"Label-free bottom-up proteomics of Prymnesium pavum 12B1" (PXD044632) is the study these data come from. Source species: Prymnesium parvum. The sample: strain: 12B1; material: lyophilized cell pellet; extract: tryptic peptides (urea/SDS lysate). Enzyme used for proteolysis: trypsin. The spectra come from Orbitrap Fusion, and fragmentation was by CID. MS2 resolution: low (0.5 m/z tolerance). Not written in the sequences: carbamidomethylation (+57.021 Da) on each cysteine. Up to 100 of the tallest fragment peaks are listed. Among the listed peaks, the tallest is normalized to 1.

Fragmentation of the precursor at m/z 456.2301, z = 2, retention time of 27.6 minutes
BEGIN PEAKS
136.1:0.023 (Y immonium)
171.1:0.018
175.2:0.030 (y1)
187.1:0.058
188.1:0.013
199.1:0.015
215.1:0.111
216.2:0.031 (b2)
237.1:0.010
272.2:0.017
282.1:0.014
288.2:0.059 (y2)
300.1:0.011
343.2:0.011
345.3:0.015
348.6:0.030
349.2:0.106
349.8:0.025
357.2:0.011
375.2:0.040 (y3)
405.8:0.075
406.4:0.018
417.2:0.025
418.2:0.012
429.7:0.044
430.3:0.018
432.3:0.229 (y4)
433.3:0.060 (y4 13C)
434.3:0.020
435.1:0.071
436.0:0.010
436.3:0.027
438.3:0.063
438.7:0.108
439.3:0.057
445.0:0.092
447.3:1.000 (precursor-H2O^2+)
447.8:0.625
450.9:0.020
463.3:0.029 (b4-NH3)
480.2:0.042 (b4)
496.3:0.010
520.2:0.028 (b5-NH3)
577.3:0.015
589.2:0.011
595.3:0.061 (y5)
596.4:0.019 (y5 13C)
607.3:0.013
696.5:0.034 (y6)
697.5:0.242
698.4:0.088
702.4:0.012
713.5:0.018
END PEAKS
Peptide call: QSTYGSLR
Probability: 0.99
Other possibilities: none in contention
PTMs: none | Elemental formula: C38H62N12O14 | Theoretical neutral mass: 910.4508 Da | Explained intensity: 44% | Protein: Uncharacterized protein (AB1Y20_004965, A0AB34J4K9) | Position in protein: 75-82 | Observed mass: 910.446 Da | Stretches of unproven order: Q1-S2